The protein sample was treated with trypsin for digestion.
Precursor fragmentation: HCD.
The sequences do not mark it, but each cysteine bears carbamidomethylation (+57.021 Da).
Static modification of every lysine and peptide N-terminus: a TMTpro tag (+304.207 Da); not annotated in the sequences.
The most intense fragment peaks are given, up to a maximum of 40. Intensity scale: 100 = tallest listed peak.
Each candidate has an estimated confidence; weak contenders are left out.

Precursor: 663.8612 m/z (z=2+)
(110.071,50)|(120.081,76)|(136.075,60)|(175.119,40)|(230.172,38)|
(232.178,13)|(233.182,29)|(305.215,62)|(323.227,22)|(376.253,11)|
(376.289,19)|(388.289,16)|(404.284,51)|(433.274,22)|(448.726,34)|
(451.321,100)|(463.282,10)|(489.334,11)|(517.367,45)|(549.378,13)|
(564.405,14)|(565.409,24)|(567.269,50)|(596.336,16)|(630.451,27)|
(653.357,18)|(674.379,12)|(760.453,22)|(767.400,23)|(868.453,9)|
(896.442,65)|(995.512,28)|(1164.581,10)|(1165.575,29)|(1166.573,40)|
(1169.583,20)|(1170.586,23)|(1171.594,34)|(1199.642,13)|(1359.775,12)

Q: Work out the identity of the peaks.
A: imm(F) = 120.081; y1 = 175.119; tag ion = 305.215; b1 = 376.253; b2 = 489.334; y4 = 567.269; b5 = 760.453

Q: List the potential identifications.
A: ALVGDFMNR
Confidence in the match: very strong
Other contenders: nothing close

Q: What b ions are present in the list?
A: b1, b2 and b5.

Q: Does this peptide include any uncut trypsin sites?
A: It has none.

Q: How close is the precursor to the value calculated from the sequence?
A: The calculated m/z equals 663.8616; accordingly, the error equals -0.6 ppm.